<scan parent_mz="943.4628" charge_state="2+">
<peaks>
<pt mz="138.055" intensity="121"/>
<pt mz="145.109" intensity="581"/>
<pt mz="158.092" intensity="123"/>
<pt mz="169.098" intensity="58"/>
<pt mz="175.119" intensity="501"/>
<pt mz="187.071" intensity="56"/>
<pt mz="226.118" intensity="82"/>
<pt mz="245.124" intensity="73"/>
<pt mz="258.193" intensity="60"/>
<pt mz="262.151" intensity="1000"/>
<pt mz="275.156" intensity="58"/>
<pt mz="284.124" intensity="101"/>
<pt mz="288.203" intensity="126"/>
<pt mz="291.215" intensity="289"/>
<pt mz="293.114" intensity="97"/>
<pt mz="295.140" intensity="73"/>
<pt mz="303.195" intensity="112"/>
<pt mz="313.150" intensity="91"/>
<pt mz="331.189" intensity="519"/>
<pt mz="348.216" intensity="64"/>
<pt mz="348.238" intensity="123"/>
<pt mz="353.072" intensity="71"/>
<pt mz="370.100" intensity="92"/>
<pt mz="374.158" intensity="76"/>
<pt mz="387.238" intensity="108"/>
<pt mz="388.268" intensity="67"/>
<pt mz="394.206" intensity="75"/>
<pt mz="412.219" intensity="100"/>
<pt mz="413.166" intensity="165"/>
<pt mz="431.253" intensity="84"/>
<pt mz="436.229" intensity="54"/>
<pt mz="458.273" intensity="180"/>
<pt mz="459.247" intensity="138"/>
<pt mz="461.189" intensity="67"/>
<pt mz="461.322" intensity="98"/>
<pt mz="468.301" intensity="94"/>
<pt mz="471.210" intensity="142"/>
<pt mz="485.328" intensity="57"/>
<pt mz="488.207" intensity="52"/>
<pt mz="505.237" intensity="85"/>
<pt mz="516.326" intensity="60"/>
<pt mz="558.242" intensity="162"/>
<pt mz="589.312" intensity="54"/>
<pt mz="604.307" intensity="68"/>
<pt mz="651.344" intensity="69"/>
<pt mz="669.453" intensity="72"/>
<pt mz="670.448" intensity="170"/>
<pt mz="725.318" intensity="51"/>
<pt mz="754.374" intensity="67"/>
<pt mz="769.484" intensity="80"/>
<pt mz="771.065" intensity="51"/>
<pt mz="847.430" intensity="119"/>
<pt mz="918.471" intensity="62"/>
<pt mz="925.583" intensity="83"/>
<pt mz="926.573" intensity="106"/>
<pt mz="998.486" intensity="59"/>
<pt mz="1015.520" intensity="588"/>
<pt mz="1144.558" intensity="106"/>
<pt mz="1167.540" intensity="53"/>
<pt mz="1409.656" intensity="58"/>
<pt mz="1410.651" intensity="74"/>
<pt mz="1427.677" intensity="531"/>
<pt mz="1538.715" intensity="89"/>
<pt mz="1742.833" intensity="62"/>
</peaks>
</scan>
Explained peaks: intact tag at 145.109, y1-NH3 at 158.092, int. PA at 169.098, y1 at 175.119, int. GE at 187.071, int. QP at 226.118, y2-NH3 at 245.124, y2 at 262.151, int. PGE at 284.124, a1 at 303.195, int. PAGS at 313.150, b1 at 331.189, int. PAGSV at 412.219, int. PGEE at 413.166, a2 at 431.253, b2 at 459.247, y4-NH3 at 488.207, y4 at 505.237, y5 at 604.307, y8 at 847.430, y9 at 918.471, y10-NH3 at 998.486, y10 at 1015.520, y11 at 1144.558, y14-H2O at 1409.656, y14-NH3 at 1410.651, y14 at 1427.677, y15-NH3 at 1538.715
Ranked matches:
#1 [+144.1021]-WQPGEEPAGSVVQDSR | almost certain, 99%
Precursor mass error: +1.2 ppm | Matched intensity: 63% | Backbone bonds with an ion: 10 of 15 | Source protein: Ubiquitin carboxyl-terminal hydrolase isozyme L5 (Uchl5, Q9WUP7) | Observed mass: 1884.911 Da | Stretches of unproven order: P3-E5, G9-V11, Q13-D14

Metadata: The sample under study is from Mus musculus. Recorded for this sample: material: sperm; itraq mix: Cmtm4 knockout and wild type. Protease used: trypsin. Instrument = Q Exactive.